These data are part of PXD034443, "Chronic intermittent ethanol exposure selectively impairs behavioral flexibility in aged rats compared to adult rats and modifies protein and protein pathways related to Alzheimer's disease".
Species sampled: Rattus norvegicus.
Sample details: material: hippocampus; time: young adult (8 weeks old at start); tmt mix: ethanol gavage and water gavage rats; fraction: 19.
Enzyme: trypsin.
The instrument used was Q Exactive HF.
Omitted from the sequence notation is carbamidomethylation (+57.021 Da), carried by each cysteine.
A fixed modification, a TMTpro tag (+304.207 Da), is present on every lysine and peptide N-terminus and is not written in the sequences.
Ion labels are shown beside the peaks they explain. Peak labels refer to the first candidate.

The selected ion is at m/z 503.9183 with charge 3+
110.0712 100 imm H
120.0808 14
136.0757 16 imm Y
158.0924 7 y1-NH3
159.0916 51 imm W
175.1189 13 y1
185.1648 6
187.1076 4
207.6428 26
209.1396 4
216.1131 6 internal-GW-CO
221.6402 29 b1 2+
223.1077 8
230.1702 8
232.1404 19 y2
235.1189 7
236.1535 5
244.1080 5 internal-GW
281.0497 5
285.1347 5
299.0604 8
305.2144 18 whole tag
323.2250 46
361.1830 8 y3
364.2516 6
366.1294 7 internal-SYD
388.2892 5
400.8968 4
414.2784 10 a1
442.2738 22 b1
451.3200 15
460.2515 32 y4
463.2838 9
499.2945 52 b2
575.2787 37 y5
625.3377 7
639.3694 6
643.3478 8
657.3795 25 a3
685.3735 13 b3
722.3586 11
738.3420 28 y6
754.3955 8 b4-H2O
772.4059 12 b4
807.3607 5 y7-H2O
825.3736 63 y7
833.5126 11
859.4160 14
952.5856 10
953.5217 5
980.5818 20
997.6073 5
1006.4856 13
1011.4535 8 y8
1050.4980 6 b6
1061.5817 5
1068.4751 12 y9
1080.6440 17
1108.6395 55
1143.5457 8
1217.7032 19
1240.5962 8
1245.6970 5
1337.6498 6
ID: HGWSYDVEGR (99%)
Molecular formula: C61[13C]7H97N17[15N]2O20 | Precursor error: -0.1 ppm | Bond coverage: 9 of 9 | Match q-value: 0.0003 | Measured neutral mass: 1508.733 Da
Probably mixed in: VLSAPPHFHFGQTNR, charge 4, m/z 503.78; its peaks: 722.3586 [y6] | 859.4160 [y7] | 1006.4856 [y8] | 1143.5457 [y9] | 1240.5962 [y10] | 1337.6498 [y11]